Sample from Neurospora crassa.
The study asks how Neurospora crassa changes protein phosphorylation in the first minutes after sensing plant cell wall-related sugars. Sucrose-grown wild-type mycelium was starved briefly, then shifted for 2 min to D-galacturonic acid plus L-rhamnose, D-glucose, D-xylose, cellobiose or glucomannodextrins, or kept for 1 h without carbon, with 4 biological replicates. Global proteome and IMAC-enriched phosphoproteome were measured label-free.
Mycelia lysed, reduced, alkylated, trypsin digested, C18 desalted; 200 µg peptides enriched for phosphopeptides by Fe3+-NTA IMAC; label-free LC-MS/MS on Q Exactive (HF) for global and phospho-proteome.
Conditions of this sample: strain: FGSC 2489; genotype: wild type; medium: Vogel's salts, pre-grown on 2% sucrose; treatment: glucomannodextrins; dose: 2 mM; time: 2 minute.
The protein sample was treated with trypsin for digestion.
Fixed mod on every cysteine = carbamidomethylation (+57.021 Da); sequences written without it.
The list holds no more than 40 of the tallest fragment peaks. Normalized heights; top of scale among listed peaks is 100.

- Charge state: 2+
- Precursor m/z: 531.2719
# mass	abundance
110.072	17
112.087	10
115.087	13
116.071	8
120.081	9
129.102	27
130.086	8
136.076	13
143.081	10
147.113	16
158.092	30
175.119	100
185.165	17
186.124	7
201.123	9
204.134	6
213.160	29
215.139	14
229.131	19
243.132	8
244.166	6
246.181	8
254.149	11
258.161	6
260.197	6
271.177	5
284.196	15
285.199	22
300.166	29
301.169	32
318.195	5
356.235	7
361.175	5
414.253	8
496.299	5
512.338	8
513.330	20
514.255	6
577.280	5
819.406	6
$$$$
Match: IEELTEEAK
How sure: probable
Not ruled out: none close
PTMs: none
Mass error: +0.4 ppm
Cleavages seen: 3 of 8
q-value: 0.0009
Source protein: ELK domain-containing protein (NCU04826, Q7S6K9)
Taxon: Neurospora crassa
Measured neutral mass: 1060.529 Da
Interpreted peaks:
129.102 y1-18
130.086 y1-17
147.113 y1
201.123 y2-17
215.139 a2
243.132 b2
577.280 y5
819.406 y7